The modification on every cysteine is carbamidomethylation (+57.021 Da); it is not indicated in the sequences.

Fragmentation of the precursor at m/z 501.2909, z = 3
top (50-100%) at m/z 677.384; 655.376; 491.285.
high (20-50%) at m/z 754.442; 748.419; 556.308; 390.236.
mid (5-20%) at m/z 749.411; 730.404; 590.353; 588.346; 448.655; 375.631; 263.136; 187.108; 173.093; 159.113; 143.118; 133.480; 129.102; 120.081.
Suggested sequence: KNLEAVVASVTAATK
Confidence in the match: confident
Mods: none; Elemental formula: C65H116N18O22; Monoisotopic mass: 1500.8512 Da; Mass error: -0.2 ppm; Explained intensity: 81%; Bonds covered: 7 of 14; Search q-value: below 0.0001; Organism: Caulobacter vibrioides; Order not fixed by the main ion series: K1-A5, A12-K15
Ion assignments: b6 655.376, y7 677.384, y5 491.285, b5 556.308, y8 748.419, y4 390.236, b7 754.442, y1-H2O 129.102, y6 590.353, y8-H2O 730.404, y4-NH3++ 187.108, int TA 173.093

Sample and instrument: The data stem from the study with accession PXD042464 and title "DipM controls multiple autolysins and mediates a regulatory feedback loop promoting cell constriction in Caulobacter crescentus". The sample material stems from Caulobacter vibrioides. Conditions of this sample: strain: NA1000 derivative; material: cells; extract: anti-FLAG co-immunoprecipitation after formaldehyde crosslinking. For digestion, trypsin was used. Peptides were fragmented with HCD and the spectra were recorded on Q Exactive Plus.